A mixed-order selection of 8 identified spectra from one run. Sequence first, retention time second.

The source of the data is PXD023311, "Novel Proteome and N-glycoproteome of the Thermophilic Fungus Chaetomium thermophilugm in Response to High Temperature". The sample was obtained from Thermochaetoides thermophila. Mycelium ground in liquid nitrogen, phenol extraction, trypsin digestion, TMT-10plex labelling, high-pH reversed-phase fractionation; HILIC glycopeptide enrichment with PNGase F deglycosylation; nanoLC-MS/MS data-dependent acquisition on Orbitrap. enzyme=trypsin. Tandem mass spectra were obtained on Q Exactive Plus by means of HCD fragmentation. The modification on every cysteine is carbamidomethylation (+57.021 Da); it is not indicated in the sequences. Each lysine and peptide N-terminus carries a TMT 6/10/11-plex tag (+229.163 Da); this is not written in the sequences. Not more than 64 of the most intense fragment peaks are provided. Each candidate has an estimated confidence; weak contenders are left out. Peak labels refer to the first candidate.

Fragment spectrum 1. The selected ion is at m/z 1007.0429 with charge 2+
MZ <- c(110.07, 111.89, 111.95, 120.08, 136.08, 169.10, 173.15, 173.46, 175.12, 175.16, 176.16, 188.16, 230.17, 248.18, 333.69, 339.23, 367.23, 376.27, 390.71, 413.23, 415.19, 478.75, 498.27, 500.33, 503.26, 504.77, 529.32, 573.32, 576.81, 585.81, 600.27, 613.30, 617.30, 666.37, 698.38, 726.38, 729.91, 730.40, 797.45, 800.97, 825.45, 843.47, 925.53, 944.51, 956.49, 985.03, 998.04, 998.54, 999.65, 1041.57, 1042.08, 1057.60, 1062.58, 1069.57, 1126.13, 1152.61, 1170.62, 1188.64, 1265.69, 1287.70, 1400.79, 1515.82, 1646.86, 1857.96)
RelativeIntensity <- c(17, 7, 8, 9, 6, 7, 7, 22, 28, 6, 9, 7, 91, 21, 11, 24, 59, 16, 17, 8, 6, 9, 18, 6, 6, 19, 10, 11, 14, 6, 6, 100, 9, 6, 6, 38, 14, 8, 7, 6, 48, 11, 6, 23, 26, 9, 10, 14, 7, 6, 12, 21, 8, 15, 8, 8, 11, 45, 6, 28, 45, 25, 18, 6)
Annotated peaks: 175.12: y1 +R; 503.26: y4 +AQE; 617.30: y5 +N; 843.47: y7 +LL; 944.51: y8 +T; 1057.60: y9 +L; 1188.64: y10 +M; 1287.70: y11 +V; 1400.79: y12 +L; 1515.82: y13 +D; 1646.86: y14 +M; 367.23: b1 +H; 498.27: b2 +M; 613.30: b3 +D; 726.38: b4 +L; 825.45: b5 +V; 956.49: b6 +M; 1069.57: b7 +L; 1170.62: b8 +T; 585.81: b8++; 415.19: y3-NH3; 600.27: y5-NH3; 1152.61: b8-H2O; 576.81: b8-H2O++; 1265.69: b9-H2O; 339.23: a1; 698.38: a4; 797.45: a5; 998.04: p-H2O++; 110.07: immonium H; 230.17: tag ion; 998.54: p-H2O++ M+1
Sequences that fit:
#1 HMDLVMLTLLNAQER (confidence 0.99)
Retention time: 32.4 min

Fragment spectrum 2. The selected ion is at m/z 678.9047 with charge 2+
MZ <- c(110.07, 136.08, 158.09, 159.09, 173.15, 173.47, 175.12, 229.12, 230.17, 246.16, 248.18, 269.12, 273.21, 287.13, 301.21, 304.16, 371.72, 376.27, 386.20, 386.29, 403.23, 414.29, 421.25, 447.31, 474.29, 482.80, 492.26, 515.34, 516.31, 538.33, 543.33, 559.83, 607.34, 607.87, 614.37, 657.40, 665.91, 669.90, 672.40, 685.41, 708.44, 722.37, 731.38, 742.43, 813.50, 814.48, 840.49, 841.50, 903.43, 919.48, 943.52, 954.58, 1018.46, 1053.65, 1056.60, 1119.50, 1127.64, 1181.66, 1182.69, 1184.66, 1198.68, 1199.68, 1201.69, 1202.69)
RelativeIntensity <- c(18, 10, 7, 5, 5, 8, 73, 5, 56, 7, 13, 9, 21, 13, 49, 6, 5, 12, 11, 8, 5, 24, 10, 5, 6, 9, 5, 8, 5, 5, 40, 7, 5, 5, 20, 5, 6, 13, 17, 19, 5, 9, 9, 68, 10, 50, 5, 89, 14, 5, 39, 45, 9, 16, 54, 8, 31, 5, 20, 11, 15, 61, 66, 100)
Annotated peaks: 175.12: y1 +R; 304.16: y2 +E; 403.23: y3 +V; 516.31: y4 +I; 672.40: y6 +GV; 814.48: y8 +AA; 943.52: y9 +E; 1056.60: y10 +L; 301.21: b1 +A; 414.29: b2 +L; 543.33: b3 +E; 614.37: b4 +A; 685.41: b5 +A; 742.43: b6 +G; 841.50: b7 +V; 954.58: b8 +I; 1053.65: b9 +V; 1182.69: b10 +E; 158.09: y1-NH3; 287.13: y2-NH3; 386.20: y3-NH3; 273.21: a1; 386.29: a2; 515.34: a3; 813.50: a7; 669.90: p-H2O++; 229.12: internal VE; 230.17: tag ion
Sequences that fit:
#1 ALEAAGVIVER (confidence 0.99)
Retention time: 22.0 min

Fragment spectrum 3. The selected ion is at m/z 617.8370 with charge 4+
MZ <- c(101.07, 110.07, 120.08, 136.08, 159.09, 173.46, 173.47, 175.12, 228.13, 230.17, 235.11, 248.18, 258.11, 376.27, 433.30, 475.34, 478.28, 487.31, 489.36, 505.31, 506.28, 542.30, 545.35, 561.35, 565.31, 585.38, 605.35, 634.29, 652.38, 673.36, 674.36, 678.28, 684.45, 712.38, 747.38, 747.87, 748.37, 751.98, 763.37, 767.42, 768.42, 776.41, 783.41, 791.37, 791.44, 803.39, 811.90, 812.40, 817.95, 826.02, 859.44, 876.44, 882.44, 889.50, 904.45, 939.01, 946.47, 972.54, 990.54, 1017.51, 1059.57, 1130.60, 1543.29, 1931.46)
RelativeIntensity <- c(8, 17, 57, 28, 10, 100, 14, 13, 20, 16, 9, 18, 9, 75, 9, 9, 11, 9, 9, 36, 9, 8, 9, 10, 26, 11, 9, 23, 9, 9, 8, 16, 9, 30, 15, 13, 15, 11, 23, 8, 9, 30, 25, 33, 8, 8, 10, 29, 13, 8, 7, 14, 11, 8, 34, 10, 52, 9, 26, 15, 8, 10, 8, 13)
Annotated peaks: 376.27: y1 +K; 505.31: y2 +E; 652.38: y3 +F; 767.42: y4 +D; 882.44: y5 +D; 506.28: b2 +FE; 605.35: b3 +V; 776.41: b5 +GN; 889.50: b6 +I; 990.54: b7 +T; 487.31: y2-H2O; 674.36: y9-H2O++; 972.54: b7-H2O; 101.07: immonium Q; 120.08: immonium F; 230.17: tag ion
Sequences that fit:
#1 FEVGNITLQELLDDFEK (confidence 0.99)
Retention time: 37.7 min

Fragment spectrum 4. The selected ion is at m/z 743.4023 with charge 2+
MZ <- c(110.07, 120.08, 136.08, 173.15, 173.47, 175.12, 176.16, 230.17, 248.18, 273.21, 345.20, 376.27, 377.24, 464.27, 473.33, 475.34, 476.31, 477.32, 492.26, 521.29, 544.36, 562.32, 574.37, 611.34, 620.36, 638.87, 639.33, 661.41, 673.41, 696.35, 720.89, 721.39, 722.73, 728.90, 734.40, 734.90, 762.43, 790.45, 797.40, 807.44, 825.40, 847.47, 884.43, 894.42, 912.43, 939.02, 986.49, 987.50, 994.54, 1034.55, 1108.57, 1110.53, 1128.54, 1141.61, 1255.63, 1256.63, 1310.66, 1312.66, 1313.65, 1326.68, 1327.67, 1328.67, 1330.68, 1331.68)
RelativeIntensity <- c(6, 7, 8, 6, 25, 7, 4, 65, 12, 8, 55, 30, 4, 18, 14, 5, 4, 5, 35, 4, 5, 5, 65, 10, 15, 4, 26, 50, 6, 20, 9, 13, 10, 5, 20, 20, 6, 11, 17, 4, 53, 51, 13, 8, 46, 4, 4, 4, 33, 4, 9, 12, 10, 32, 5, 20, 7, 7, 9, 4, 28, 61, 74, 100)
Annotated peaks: 376.27: y1 +K; 477.32: y2 +T; 574.37: y3 +P; 661.41: y4 +S; 790.45: y5 +E; 847.47: y6 +G; 994.54: y7 +F; 1141.61: y8 +F; 345.20: b1 +D; 492.26: b2 +F; 639.33: b3 +F; 696.35: b4 +G; 825.40: b5 +E; 912.43: b6 +S; 1110.53: b8 +PT; 894.42: b6-H2O; 464.27: a2; 611.34: a3; 797.40: a5; 884.43: a6; 734.40: p-H2O++; 120.08: immonium F; 230.17: tag ion; 734.90: p-H2O++ M+1
Sequences that fit:
#1 DFFGESPTK (confidence 0.99)
Retention time: 23.0 min

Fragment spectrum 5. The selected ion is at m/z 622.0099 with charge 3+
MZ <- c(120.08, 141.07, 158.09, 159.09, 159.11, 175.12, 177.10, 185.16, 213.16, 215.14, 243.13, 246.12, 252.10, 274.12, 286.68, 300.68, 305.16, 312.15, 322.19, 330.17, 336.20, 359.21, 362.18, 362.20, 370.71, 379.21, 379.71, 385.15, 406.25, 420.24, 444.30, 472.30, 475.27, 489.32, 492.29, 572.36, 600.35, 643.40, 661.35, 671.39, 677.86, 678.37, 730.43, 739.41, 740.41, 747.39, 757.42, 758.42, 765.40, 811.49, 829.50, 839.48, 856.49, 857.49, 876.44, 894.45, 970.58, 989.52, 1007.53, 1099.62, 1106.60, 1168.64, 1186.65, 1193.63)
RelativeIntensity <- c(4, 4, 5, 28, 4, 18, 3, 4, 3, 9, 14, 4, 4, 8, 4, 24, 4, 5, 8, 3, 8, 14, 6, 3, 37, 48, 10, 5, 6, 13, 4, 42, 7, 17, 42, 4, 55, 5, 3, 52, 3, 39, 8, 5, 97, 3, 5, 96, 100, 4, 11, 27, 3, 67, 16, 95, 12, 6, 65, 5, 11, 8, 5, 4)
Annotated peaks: 175.12: y1 +R; 322.19: y2 +F; 379.21: y3 +G; 492.29: y4 +L; 678.37: y5 +W; 765.40: y6 +S; 894.45: y7 +E; 1007.53: y8 +L; 1106.60: y9 +V; 1193.63: y10 +S; 359.21: b1 +E; 472.30: b2 +I; 600.35: b3 +Q; 671.39: b4 +A; 758.42: b5 +S; 857.49: b6 +V; 970.58: b7 +L; 1099.62: b8 +E; 1186.65: b9 +S; 158.09: y1-NH3; 305.16: y2-NH3; 362.18: y3-NH3; 475.27: y4-NH3; 661.35: y5-NH3; 747.39: y6-H2O; 876.44: y7-H2O; 989.52: y8-H2O; 740.41: b5-H2O; 839.48: b6-H2O; 1168.64: b9-H2O; 444.30: a2; 572.36: a3; 643.40: a4; 730.43: a5; 829.50: a6; 185.16: internal VL-CO; 213.16: internal VL; 215.14: internal LE-CO; 243.13: internal LE; 246.12: internal SW-CO; 274.12: internal SW; 312.15: internal LES-H2O; 330.17: internal LES; 120.08: immonium F; 159.09: immonium W
Sequences that fit:
#1 EIQASVLESWLGFR (confidence 0.99)
Retention time: 35.6 min

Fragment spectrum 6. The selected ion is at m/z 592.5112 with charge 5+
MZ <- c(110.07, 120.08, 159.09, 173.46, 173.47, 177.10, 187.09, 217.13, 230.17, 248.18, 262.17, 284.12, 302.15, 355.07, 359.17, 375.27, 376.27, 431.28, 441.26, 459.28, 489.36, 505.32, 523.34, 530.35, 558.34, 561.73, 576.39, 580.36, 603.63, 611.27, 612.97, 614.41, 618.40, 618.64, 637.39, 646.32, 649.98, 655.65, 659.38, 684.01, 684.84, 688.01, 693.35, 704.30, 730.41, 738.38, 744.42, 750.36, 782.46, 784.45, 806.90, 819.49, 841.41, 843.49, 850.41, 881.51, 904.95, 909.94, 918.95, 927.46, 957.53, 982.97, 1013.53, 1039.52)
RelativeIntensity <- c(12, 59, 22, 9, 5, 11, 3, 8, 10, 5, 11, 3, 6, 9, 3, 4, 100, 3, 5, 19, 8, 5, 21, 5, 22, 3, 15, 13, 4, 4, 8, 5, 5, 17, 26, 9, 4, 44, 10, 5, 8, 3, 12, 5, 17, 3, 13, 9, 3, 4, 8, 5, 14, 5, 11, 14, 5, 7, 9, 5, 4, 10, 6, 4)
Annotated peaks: 376.27: y1 +K; 523.34: y2 +F; 262.17: y2++; 580.36: y3 +G; 637.39: y4 +G; 784.45: y5 +F; 881.51: y6 +P; 441.26: y6++; 730.41: y11++; 459.28: b3 +AGT; 558.34: b4 +V; 744.42: b5 +W; 843.49: b6 +V; 957.53: b7 +N; 684.84: b10++ +CHN; 750.36: b11++ +M; 806.90: b12++ +L; 850.41: b13++ +S; 918.95: b14++ +H; 612.97: b14+++; 982.97: b15++ +Q; 655.65: b15+++; 1039.52: b16++ +L; 693.35: b16+++; 841.41: b13-H2O++; 909.94: b14-H2O++; 431.28: a3; 530.35: a4; 302.15: internal PFG; 359.17: internal PFGG; 110.07: immonium H; 120.08: immonium F; 159.09: immonium W; 230.17: tag ion
Sequences that fit:
#1 AGTVWVNCHNMLSHQLPFGGFK (confidence 0.99)
Retention time: 27.9 min

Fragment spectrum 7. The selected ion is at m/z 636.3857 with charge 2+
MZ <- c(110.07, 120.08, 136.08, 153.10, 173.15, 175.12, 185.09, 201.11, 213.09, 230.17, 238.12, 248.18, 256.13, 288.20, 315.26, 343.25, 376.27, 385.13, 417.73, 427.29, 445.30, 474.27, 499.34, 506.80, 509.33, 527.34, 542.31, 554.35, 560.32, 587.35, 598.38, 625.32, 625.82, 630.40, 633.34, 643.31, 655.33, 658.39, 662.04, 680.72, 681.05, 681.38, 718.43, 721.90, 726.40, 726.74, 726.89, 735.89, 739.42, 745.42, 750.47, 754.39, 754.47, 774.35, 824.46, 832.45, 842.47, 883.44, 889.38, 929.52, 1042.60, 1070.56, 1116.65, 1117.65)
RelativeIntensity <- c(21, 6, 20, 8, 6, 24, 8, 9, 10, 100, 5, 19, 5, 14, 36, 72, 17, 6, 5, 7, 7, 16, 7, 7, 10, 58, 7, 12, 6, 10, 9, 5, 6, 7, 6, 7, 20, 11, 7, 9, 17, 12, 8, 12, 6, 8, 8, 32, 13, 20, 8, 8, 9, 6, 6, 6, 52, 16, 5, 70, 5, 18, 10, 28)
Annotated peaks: 175.12: y1 +R; 718.43: y6; 929.52: y8 +PN; 343.25: b1 +L; 554.35: b3 +PN; 750.47: b5 +PV; 315.26: a1; 136.08: immonium Y; 230.17: tag ion
Sequences that fit:
#1 LPNPVIAYR (confidence 0.98)
Retention time: 23.3 min

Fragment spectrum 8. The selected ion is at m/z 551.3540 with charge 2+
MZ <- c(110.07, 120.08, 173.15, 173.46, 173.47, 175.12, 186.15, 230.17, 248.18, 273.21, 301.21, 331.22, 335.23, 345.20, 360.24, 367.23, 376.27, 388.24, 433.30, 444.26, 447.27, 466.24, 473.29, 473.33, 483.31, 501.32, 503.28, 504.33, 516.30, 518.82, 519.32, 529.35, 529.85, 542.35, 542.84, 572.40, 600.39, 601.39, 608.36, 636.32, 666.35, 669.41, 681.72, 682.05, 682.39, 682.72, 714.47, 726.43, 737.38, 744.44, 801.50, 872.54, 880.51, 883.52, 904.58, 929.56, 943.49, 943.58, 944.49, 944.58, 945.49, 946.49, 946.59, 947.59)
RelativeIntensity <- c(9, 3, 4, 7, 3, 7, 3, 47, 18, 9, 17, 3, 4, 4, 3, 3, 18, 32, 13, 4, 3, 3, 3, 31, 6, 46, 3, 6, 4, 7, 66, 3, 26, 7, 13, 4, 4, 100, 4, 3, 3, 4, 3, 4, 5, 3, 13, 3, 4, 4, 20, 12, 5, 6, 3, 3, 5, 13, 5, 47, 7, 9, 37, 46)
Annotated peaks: 376.27: y1 +K; 433.30: y2 +G; 504.33: y3 +A; 601.39: y4 +P; 714.47: y5 +L; 801.50: y6 +S; 301.21: b1 +A; 388.24: b2 +S; 501.32: b3 +L; 669.41: b5 +PA; 726.43: b6 +G; 483.31: b3-H2O; 273.21: a1; 360.24: a2; 473.33: a3; 542.35: p-H2O++; 542.84: p-NH3++; 230.17: tag ion
Sequences that fit:
#1 ASLPAGK (confidence 0.99)
Retention time: 13.7 min